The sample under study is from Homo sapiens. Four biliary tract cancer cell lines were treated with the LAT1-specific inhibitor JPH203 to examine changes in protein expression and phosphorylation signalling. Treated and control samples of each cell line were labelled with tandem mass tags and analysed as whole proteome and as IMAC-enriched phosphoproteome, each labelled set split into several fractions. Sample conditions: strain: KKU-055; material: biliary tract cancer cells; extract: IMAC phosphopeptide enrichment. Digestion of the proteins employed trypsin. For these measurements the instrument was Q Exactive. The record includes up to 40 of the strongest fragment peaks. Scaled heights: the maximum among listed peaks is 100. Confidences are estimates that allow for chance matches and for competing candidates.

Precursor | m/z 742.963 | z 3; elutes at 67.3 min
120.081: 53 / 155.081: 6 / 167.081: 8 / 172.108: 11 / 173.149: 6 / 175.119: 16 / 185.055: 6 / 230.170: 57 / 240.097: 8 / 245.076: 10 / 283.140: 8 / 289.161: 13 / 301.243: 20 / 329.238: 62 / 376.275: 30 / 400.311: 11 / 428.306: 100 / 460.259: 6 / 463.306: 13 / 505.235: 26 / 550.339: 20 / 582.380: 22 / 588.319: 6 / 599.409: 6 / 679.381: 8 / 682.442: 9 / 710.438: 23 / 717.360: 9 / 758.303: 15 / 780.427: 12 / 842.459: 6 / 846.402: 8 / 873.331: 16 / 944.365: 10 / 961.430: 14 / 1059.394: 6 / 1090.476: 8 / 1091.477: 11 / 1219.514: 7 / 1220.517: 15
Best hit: (tmt)-VVPGQFDDADS(ph)S(ph)DSENR
Assignment confidence: 90%
Mods: a TMT 6/10/11-plex tag on the N-terminus, phosphorylation on S11 and phosphorylation on S12 | Elemental formula: C82[13C]4H134N23[15N]O41P2 | Theoretical neutral mass: 2225.8718 Da | Intensity explained: 61% | Bond coverage: 7 of 16 | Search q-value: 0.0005 | Organism: Homo sapiens
Annotation: 175.119 y1; 289.161 y2; 505.235 y4; 329.238 b1; 428.306 b2; 582.380 b4; 710.438 b5; 301.243 a1; 400.311 a2; 682.442 a5; 155.081 int PG; 283.140 int PGQ; 120.081 imm F; 230.170 intact tag